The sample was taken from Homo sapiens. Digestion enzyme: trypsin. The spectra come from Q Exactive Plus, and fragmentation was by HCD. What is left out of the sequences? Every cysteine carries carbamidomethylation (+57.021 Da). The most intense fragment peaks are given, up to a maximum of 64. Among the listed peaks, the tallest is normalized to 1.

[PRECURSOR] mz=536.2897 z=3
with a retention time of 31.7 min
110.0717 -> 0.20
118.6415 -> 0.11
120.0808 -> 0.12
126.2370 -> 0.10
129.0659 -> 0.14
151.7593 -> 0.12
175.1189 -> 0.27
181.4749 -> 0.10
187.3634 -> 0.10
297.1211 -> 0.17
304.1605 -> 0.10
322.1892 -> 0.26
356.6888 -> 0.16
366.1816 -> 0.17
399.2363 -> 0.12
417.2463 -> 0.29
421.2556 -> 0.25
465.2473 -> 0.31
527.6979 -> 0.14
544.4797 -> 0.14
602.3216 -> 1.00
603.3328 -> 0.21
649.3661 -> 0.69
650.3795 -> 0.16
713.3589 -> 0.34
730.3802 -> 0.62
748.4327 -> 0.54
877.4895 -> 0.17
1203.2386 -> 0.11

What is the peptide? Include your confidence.
1. AIHVLDVEQGQLER 0.99

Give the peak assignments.
175.1189,y1+
304.1605,y2+
417.2463,y3+
602.3216,y5+
730.3802,y6+
322.1892,b3+
421.2556,b4+
649.3661,b6+
748.4327,b7+
877.4895,b8+
399.2363,y3-H2O+
713.3589,y6-NH3+
356.6888,y6-H2O++
465.2473,int HVLD
110.0717,imm(H)

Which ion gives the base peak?
m/z 602.3216 = y5+; the last 5 residues (GQLER), charge 1+.

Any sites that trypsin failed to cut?
No missed sites.

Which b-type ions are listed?
b3, b4, b6, b7 and b8.